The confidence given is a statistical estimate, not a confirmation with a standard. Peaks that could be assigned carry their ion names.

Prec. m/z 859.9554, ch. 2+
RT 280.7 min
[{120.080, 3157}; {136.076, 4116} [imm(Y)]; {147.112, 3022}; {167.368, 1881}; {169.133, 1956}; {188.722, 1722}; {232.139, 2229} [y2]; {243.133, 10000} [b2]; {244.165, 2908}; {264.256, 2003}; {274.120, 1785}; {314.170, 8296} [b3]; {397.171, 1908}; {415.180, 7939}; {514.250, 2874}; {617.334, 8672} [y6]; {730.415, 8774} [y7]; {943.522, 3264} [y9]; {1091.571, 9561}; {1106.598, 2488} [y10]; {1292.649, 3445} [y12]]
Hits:
  IEALDAYNVIGTINGR: 99%
Modifications: none | Chemical formula: C75H123N21O25 | Calculated mass: 1717.8999 Da | Precursor mass error: -2.1 ppm | Cleavages seen: 8 of 15 | Precursor neutral mass: 1717.896 Da | Residues whose order the peaks leave open: I1-E2, D5-A6, N8-V9, G11-N14, G15-R16

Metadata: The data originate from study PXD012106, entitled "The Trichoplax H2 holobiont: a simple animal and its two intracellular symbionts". Species: Trichoplax sp. H2. Experimental condition: material: whole animals. enzyme=trypsin. The fragmentation method was HCD, and the measurements were made on Q Exactive.